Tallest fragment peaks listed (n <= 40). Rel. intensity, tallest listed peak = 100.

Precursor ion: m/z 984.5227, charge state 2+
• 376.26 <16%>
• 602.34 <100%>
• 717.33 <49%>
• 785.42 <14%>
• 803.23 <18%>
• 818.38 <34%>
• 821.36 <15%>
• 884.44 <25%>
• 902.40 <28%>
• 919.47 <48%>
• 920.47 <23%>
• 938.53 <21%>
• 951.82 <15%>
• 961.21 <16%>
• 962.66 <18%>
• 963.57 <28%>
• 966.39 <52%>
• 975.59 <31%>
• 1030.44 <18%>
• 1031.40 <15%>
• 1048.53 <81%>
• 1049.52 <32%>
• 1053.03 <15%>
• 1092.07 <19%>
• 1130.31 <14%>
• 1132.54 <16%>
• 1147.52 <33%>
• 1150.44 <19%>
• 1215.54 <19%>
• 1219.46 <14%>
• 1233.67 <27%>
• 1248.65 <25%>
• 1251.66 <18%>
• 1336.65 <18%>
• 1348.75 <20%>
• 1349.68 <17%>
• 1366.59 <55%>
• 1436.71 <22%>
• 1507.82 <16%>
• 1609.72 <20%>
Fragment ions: 376.26 y1, 602.34 y3, 717.33 y4, 818.38 y5, 821.36 b8, 902.40 y6-NH3 or b9-H2O, 919.47 y6, 975.59 precursor-H2O++, 1030.44 y7-H2O, 1048.53 y7, 1132.54 b11-H2O, 1147.52 y8, 1150.44 b11, 1233.67 b12-H2O, 1248.65 y9, 1251.66 b12, 1349.68 y10, 1366.59 b13, 1436.71 y11, 1507.82 y12
Sequence: YIAIASTTVETTDPEK[TMT6plex]
Estimated probability: 99%
Modified residues: a TMT 6/10/11-plex tag on K16
Chemical formula: C84[13C]4H143N18[15N]O31
Calculated monoisotopic mass: 1967.0302 Da
Mass error: +0.3 ppm
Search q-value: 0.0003
From protein: Rab GDP dissociation inhibitor alpha (GDI1, P31150)
Protein positions: 349-364
Species: Homo sapiens
Neutral mass: 1967.031 Da

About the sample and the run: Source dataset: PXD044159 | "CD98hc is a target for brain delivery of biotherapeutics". The biological source of the sample is Homo sapiens. The proteins underwent trypsin digestion. Instrument: Orbitrap Fusion; fragmentation: CID. Low-resolution MS/MS; allow 0.5 m/z on fragment masses.